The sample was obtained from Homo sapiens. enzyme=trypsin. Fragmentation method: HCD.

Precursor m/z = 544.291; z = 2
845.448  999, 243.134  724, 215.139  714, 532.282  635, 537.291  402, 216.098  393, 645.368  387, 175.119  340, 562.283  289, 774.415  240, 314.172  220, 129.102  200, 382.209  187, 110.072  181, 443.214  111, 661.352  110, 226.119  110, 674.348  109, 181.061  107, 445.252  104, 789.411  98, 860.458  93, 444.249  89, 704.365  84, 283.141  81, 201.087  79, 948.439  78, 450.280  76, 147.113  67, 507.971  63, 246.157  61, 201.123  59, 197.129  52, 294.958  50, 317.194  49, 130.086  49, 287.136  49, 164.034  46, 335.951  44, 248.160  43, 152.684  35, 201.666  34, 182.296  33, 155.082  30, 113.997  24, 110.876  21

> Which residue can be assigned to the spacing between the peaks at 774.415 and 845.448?
The spacing of 71.033 matches alanine (A), whose residue mass is 71.037.

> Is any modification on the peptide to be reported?
Yes. To report: deamidation on Q2.

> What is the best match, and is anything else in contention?
1. LQ(deam)AEISQAAR | confident

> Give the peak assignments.
- y1, 175.119
- internal Q(deam)A, 201.087
- internal IS, 201.123
- a2, 215.139
- internal SQ, 216.098
- b2, 243.134
- y2, 246.157
- internal SQA, 287.136
- b3, 314.172
- y3, 317.194
- b4, 443.214
- y4, 445.252
- y5, 532.282
- y6, 645.368
- y7, 774.415
- y8, 845.448

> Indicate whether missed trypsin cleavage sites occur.
No site was missed.